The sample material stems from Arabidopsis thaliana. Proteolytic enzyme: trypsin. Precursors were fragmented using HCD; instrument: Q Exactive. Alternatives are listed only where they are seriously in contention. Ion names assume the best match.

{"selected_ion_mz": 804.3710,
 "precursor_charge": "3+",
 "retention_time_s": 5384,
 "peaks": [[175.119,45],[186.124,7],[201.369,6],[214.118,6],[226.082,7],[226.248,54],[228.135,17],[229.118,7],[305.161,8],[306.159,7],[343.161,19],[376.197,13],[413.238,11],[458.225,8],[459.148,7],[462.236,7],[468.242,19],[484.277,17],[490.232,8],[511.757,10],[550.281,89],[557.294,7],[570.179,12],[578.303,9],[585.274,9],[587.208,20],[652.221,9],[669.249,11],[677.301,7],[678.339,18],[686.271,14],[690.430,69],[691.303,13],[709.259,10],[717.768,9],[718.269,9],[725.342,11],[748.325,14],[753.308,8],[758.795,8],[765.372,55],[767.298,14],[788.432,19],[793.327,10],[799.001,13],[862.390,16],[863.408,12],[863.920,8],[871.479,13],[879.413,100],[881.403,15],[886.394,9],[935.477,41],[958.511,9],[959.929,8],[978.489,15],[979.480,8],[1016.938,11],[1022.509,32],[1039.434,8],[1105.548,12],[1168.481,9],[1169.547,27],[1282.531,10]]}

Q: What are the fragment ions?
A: 175.119 [y1 +R] | 578.303 [y4 +QQF] | 725.342 [y5 +M(ox)] | 935.477 [y7 +PI] | 468.242 [y7^2] | 1022.509 [y8 +S] | 511.757 [y8^2] | 1169.547 [y9 +M(ox)] | 585.274 [y9^2] | 863.408 [y14^2] | 459.148 [b4] | 587.208 [b5 +Q] | 686.271 [b6 +V] | 886.394 [b8 +SL] | 305.161 [y2-NH3] | 871.479 [y7-CH4SO] | 958.511 [y8-CH4SO] | 1105.548 [y9-CH4SO] | 570.179 [b5-NH3] | 669.249 [b6-NH3] | 458.225 [int(SLEQ)]

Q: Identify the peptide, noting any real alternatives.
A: DDNNQVSLEQVM(ox)SPIM(ox)QQFR 0.99